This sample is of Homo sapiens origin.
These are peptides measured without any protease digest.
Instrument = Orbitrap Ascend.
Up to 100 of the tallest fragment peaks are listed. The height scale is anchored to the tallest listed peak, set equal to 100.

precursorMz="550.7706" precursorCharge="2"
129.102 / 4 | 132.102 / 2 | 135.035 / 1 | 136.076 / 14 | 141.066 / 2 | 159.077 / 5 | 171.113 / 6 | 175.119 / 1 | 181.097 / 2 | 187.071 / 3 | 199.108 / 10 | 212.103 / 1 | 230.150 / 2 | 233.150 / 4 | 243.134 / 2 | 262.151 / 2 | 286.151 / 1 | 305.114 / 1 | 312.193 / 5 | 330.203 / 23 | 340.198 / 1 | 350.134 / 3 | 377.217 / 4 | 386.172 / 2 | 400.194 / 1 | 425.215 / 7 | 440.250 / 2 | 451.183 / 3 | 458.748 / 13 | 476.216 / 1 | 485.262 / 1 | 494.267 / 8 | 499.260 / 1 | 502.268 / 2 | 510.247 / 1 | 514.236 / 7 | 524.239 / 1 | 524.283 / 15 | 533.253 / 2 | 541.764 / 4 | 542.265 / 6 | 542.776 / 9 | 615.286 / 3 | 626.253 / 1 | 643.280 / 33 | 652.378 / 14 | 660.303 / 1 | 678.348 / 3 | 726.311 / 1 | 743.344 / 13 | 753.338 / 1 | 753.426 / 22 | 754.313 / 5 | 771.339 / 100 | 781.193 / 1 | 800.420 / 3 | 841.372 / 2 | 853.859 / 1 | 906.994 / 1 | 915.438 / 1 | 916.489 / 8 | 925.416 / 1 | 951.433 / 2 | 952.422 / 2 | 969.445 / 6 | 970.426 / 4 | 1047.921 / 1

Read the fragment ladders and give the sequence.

With m/z 550.7706 and charge 2+, the precursor has a neutral mass of 1099.527 Da.

y series (read from the C-terminus; start 19.018, water plus a proton):
y1 132.102: +113.084 = L/I
y2 233.150: +101.048 = T
y3 330.203: +97.053 = P
Between the last y ion and the whole peptide (MH+): 770.33 = a gap, left open

b ladder from the N-terminus, baseline proton = 1.007:
b2 286.151: +285.144 = a mass that would fit E + R, or V + W
b3 400.194: +114.043 = N
b4 514.236: +114.042 = N
b5 643.280: +129.044 = E
b6 771.339: +128.059 = Q
b8 969.445: +198.106 = a mass that would fit P + T
MH+ - H2O - last b ion: 113.08 = L/I

Sequence with mass gaps: [285.144]NNEQPTL. Leu and Ile weigh the same, so both are written L.

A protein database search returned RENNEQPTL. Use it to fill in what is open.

- RE: calculated 285.144, observed 285.144
The whole peptide comes to 1099.526 Da, against 1099.527 measured.

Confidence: 99%
Assigned peaks:
132.10 → y1
233.15 → y2
330.20 → y3
286.15 → b2
400.19 → b3
514.24 → b4
643.28 → b5
771.34 → b6
386.17 → b6^2
969.45 → b8
312.19 → y3-18
440.25 → y4-18
626.25 → b5-17
754.31 → b6-17
951.43 → b8-18
952.42 → b8-17
476.22 → b8-18^2
615.29 → a5
743.34 → a6
541.76 → precursor-18^2
171.11 → int. PT-28
181.10 → int. PT-18
199.11 → int. PT